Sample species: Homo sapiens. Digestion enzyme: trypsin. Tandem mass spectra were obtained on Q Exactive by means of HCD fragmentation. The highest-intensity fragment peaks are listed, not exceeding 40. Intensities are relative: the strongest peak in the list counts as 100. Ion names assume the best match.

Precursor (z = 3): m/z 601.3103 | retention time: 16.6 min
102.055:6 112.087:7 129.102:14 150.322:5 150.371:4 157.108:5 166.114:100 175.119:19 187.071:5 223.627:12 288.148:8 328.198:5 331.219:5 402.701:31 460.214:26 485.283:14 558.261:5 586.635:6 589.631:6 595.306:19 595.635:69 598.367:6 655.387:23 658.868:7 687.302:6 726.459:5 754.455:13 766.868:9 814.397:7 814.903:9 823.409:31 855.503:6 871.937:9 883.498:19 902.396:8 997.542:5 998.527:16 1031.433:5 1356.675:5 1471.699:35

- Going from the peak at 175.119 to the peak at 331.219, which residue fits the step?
  Gap of 156.100 observed, consistent with residue mass 156.101 for arginine (R).

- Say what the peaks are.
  {"immonium E": 102.055, "immonium R-NH3": 112.087, "y_1-H2O": 157.108, "y_2 2+": 166.114, "y_1": 175.119, "y_3 2+": 223.627, "y_4 2+": 288.148, "b_6 2+": 328.198, "y_2": 331.219, "y_7 2+": 460.214, "b_4": 485.283, "y_4-NH3": 558.261, "parent-H2O 3+": 595.306, "parent-NH3 3+": 595.635, "b_5": 598.367, "b_6": 655.387, "y_5-NH3": 687.302, "a_7": 726.459, "b_7": 754.455, "y_13 2+": 766.868, "b_14 2+": 814.397, "y_14-NH3 2+": 814.903, "y_14 2+": 823.409, "a_8": 855.503, "b_8": 883.498, "y_7-NH3": 902.396, "b_9": 997.542, "y_8-NH3": 1031.433, "b_12": 1356.675, "b_13": 1471.699}

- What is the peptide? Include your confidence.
  RLSQIGVENTEEN[+0.9840]RR (prob. 99%)

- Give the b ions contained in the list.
  b4, b5, b6, b7, b8, b9, b12, b13 and b14.

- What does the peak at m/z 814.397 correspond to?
  m/z: 814.397 | Ion: b_14 2+ | Description: the first 14 residues (RLSQIGVENTEENR), charge 2+

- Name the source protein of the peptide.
  Fructose-bisphosphate aldolase C (ALDOC, P09972), residues 43 to 57.

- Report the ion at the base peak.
  m/z 166.114, ion y_2 2+, the last 2 residues (RR), charge 2+.